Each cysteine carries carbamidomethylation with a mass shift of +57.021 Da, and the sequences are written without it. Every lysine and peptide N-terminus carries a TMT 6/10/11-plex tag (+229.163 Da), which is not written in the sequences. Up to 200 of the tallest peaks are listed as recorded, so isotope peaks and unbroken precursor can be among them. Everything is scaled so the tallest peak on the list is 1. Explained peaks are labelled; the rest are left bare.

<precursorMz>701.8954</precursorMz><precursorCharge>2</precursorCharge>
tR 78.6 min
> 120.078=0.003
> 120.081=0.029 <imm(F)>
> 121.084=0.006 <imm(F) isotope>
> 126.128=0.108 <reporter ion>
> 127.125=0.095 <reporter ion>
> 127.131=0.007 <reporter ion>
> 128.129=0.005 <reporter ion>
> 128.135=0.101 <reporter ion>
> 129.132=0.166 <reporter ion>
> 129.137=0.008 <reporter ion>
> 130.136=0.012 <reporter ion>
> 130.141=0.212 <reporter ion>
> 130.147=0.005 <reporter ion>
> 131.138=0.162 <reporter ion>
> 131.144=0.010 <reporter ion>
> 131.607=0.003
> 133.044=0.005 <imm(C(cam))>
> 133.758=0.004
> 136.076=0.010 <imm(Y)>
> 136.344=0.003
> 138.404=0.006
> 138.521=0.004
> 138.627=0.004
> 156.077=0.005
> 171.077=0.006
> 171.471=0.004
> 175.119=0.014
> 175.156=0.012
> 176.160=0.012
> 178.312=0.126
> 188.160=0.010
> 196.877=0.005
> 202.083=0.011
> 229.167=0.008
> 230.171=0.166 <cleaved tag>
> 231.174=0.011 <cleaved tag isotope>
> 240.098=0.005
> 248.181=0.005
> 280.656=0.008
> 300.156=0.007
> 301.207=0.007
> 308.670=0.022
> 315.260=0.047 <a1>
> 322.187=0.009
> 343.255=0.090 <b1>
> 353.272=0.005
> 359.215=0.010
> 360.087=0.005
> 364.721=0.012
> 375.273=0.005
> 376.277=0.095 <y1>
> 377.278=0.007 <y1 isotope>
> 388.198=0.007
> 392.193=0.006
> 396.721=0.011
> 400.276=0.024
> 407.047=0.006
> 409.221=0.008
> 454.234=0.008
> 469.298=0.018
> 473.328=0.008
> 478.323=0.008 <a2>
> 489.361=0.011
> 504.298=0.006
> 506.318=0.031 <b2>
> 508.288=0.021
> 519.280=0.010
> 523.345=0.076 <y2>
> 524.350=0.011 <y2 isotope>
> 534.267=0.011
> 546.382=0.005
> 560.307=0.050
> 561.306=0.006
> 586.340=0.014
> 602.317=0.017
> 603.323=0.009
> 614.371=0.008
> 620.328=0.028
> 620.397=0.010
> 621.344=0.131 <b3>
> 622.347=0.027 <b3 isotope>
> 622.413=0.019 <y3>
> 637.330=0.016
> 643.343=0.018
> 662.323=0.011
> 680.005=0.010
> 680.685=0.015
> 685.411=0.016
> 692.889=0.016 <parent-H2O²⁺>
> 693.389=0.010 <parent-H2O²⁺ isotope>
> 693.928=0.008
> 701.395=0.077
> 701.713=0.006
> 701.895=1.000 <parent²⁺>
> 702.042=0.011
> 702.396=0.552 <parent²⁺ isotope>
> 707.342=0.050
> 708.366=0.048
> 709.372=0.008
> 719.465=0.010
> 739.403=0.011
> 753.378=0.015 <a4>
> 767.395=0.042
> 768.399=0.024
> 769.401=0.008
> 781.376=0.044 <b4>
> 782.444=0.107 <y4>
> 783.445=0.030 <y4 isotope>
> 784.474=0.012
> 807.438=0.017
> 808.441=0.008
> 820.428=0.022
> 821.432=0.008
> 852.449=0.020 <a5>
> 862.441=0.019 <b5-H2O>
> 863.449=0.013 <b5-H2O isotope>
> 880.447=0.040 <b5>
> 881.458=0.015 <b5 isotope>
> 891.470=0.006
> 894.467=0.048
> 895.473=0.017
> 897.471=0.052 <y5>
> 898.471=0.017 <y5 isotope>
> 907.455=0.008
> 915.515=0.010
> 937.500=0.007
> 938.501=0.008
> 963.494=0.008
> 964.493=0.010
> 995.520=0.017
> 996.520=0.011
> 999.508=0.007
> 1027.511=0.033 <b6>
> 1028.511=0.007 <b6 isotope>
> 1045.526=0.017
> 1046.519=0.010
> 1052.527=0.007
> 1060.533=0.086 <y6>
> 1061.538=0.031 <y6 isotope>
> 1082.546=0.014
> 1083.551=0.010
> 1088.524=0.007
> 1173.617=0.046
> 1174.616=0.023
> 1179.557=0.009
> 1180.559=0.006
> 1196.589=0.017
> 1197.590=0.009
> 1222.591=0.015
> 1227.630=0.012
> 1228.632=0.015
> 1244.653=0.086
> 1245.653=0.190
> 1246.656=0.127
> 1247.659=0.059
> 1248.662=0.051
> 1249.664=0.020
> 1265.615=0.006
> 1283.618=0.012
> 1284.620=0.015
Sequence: LYDCVFK
ID confidence: near certain
Modifications: only the fixed ones
Chemical formula: C60[13C]8H105N11[15N]2O16S
Mass error: +2.2 ppm
Explained intensity: 65%
Backbone bonds with an ion: 6 of 6
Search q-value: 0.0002
Order not fixed by the main ion series: none
Probable second peptide in the scan: ELNVVMIK [z=2] - 489.36 [y2], 586.34 [b3], 620.40 [y3], 685.41 [b4], 719.47 [y4], 784.47 [b5], 915.52 [b6]

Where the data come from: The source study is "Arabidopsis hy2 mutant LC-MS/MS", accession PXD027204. The sample was taken from Arabidopsis thaliana. Sample details: strain: Col-4; material: seedlings; genotype: wild type; medium: half-strength Murashige and Skoog, 1% sucrose, agar; fraction: 5. The proteins underwent trypsin digestion. Acquisition: HCD on Orbitrap Fusion Lumos.